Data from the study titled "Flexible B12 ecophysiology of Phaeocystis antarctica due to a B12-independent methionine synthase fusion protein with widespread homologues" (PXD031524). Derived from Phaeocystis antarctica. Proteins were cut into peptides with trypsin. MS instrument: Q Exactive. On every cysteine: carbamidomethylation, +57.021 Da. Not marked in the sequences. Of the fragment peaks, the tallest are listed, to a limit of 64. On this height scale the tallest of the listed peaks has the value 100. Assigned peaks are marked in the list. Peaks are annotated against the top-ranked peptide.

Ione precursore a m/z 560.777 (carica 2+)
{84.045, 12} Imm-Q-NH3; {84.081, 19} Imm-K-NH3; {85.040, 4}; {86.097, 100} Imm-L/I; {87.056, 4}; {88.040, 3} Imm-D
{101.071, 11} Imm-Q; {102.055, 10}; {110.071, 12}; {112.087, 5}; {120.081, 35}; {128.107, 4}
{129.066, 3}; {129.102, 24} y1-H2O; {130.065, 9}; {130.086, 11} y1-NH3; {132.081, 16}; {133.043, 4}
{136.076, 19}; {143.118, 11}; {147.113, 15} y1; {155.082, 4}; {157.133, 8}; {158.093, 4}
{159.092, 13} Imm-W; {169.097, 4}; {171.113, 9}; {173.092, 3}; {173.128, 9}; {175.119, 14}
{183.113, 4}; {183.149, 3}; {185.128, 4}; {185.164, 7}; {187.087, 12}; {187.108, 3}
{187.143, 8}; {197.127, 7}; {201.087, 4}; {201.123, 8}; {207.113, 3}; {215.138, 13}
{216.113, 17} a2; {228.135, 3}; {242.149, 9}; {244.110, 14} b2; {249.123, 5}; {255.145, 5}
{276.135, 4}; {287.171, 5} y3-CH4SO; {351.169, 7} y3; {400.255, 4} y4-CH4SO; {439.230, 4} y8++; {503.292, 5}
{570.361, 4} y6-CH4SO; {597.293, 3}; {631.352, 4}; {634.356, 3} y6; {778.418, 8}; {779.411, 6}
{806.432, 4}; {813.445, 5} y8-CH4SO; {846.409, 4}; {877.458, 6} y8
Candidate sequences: {"GWDQGLLGM[+15.9949]K": 0.90}
Mods: oxidation on M9
Molecular formula: C49H77N13O15S
Monoisotopic mass: 1119.5383 Da
Bond coverage: 4 of 9
Protein's organism: Phaeocystis antarctica
Measured neutral mass: 1119.539 Da
Stretches of unproven order: G1-W2, D3-Q4, G5-L7, G8-M9